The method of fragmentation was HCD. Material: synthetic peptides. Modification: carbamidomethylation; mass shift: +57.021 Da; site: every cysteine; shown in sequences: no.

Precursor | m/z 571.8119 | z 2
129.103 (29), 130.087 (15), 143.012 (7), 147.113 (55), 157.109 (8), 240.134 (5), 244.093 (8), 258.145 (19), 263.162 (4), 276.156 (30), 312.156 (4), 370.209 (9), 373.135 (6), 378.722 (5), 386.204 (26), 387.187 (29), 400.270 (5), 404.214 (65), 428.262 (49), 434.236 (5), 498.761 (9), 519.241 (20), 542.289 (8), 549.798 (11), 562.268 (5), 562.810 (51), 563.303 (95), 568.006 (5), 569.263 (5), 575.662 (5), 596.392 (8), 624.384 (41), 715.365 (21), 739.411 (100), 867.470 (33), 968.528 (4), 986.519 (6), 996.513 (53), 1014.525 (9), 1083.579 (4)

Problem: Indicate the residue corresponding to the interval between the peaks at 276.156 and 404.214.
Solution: The peaks are 128.058 apart, matching glutamine (Q) with residue mass 128.059.

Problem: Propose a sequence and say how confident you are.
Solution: RGTLPVDQEK [confident]

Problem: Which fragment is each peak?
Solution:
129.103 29 y1-H2O
130.087 15 y1-NH3
143.012 7 ?
147.113 55 y1
157.109 8 ?
240.134 5 ?
244.093 8 internal DQ
258.145 19 y2-H2O
263.162 4 b5(2+)
276.156 30 y2
312.156 4 internal PVD
370.209 9 b7(2+)
373.135 6 internal DQE
378.722 5 ?
386.204 26 y3-H2O
387.187 29 y3-NH3
400.270 5 a4
404.214 65 y3
428.262 49 b4
434.236 5 b8(2+)
498.761 9 b9(2+)
519.241 20 y4
542.289 8 ?
549.798 11 ?
562.268 5 ?
562.810 51 p-H2O(2+)
563.303 95 p-NH3(2+)
568.006 5 ?
569.263 5 ?
575.662 5 ?
596.392 8 a6
624.384 41 b6
715.365 21 y6
739.411 100 b7
867.470 33 b8
968.528 4 ?
986.519 6 y9
996.513 53 b9
1014.525 9 ?
1083.579 4 ?

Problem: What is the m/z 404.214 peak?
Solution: That peak, m/z 404.214, is y3: the last 3 residues (QEK), charge 1+.